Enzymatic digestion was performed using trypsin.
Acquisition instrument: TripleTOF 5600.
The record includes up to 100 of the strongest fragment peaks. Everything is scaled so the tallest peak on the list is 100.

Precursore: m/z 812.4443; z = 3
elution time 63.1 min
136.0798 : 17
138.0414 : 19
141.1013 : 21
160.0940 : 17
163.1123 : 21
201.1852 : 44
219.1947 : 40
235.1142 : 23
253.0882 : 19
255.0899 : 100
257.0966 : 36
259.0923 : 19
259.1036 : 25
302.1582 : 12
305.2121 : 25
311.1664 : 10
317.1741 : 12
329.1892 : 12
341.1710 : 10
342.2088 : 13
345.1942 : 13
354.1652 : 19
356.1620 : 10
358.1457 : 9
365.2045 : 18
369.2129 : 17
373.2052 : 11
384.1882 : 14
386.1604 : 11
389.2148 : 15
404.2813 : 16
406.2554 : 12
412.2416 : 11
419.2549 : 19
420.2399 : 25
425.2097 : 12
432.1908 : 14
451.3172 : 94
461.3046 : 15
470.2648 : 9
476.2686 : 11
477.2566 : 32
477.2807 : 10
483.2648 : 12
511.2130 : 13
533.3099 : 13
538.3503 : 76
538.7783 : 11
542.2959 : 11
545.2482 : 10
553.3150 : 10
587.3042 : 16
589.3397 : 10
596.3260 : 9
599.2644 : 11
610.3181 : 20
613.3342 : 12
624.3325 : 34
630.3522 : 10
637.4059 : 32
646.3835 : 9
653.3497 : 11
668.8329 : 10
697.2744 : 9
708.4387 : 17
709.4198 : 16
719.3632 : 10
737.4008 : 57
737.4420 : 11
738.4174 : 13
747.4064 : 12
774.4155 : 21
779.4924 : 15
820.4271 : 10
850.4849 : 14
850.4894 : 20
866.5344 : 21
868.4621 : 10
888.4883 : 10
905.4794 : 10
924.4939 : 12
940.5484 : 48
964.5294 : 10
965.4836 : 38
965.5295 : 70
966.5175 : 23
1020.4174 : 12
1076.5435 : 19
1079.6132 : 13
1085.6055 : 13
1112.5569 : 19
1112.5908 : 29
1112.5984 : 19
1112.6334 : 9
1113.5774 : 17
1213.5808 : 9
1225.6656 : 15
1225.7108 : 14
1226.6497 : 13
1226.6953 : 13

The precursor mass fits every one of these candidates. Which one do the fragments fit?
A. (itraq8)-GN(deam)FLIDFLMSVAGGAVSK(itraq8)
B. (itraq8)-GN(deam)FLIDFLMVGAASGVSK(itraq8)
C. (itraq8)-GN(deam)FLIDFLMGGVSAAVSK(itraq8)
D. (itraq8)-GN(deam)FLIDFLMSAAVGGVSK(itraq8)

Candidate C. How many b and y ions match? 10 for A, 10 for B, 12 for C and 10 for D.

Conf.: high, 98%
Labelled peaks: {"305.2121": "intact tag", "451.3172": "y1", "477.2566": "b2", "538.3503": "y2", "596.3260": "a3", "624.3325": "b3", "637.4059": "y3", "709.4198": "a4", "737.4008": "b4", "779.4924": "y5", "850.4894": "b5", "866.5344": "y6", "965.5295": "b6", "1112.5908": "b7", "1225.6656": "b8"}